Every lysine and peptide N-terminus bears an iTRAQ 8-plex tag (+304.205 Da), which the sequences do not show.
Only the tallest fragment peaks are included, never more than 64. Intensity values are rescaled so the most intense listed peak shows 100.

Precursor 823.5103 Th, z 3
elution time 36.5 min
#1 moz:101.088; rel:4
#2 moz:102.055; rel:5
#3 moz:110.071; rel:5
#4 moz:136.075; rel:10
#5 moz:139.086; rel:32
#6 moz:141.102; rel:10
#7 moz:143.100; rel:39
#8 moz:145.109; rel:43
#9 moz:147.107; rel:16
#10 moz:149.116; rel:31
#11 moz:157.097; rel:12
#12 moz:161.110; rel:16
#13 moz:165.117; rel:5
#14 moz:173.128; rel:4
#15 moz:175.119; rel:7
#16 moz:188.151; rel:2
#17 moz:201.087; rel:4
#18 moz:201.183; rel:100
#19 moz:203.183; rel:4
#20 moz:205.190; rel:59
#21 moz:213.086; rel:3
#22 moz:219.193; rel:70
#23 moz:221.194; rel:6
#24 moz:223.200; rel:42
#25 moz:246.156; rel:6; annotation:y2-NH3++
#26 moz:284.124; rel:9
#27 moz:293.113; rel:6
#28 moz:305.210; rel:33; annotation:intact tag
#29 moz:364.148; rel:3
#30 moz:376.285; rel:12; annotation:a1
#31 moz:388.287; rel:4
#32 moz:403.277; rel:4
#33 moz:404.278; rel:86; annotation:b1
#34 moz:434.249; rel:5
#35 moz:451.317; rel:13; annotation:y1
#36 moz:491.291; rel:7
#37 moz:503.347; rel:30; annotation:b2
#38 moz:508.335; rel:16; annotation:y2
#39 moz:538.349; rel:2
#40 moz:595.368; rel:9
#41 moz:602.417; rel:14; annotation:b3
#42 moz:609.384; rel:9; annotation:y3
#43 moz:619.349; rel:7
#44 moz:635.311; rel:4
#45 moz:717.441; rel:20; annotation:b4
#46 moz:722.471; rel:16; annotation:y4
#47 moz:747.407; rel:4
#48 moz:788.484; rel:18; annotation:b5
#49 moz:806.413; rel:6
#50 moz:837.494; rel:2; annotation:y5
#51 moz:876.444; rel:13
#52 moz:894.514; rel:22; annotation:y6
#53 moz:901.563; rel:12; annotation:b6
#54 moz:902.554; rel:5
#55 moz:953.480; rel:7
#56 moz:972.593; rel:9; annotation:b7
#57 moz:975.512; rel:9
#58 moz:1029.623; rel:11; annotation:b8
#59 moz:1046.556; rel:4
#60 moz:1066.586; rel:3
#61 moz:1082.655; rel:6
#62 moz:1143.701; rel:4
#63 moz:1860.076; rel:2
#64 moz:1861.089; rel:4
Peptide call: VVVDALAGLKGDLTGK
Estimated confidence: firm
Modifications: only the fixed ones; Formula: C90[13C]21H194N27[15N]3O31; Calculated mass: 2467.5142 Da; Cleavages seen: 14 of 15; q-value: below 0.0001; Protein match: Creatine kinase U-type, mitochondrial (A0A3Q1FIJ3); Organism: Acanthochromis polyacanthus; Observed mass: 2467.509 Da; Residues whose order the peaks leave open: L9-K10

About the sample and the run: This one is from Acanthochromis polyacanthus. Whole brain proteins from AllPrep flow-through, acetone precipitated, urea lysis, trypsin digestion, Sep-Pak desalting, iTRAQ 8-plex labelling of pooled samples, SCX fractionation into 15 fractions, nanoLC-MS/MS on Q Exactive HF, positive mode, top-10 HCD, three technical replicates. Experimental condition: material: whole brain; time: juvenile, 5 weeks old; extract: protein, tryptic peptides, SCX fractionated; mixed channels: control and elevated CO2 (short-term, long-term, inter-generational) for sensitive and tolerant parental phenotypes. Proteolytic enzyme: trypsin. Mass spectrometer used: Q Exactive HF.